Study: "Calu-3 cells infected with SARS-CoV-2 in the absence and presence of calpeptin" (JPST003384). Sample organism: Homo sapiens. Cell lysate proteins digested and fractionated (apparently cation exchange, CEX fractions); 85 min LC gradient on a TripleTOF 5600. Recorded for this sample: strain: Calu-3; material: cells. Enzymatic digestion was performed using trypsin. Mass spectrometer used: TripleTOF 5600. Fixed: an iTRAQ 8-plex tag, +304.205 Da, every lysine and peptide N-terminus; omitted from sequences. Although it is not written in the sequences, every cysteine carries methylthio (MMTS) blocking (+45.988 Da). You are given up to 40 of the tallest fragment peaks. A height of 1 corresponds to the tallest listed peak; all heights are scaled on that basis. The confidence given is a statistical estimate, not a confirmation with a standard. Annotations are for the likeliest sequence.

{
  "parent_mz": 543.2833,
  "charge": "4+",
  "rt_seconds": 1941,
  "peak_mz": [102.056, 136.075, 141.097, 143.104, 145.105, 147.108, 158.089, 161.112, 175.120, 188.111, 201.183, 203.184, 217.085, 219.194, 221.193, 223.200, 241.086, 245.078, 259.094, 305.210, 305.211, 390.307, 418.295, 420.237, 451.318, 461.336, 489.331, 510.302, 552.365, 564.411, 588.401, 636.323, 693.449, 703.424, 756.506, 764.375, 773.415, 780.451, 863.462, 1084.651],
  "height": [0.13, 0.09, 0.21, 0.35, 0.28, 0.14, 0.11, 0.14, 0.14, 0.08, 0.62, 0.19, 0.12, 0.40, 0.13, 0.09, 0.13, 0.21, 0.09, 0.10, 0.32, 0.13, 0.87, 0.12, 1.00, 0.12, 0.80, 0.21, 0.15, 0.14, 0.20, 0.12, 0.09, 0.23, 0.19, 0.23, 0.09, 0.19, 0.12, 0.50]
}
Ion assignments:
y1	451.318
y2	552.365
y4	780.451
b1	418.295
b2	489.331
b3	588.401
b4	703.424
a2	461.336
imm(E)	102.056
intact tag	305.211
Hits: {"LAVDEEENADNNTK": "99%"}
Modified residues: only the fixed ones
Formula: C76[13C]14H148N24[15N]2O35
Precursor error: +1.4 ppm
Explained intensity: 42%
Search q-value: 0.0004
Protein: Transferrin receptor protein 1 (TFRC, P02786)
Location: 40-53
Neutral mass: 2169.104 Da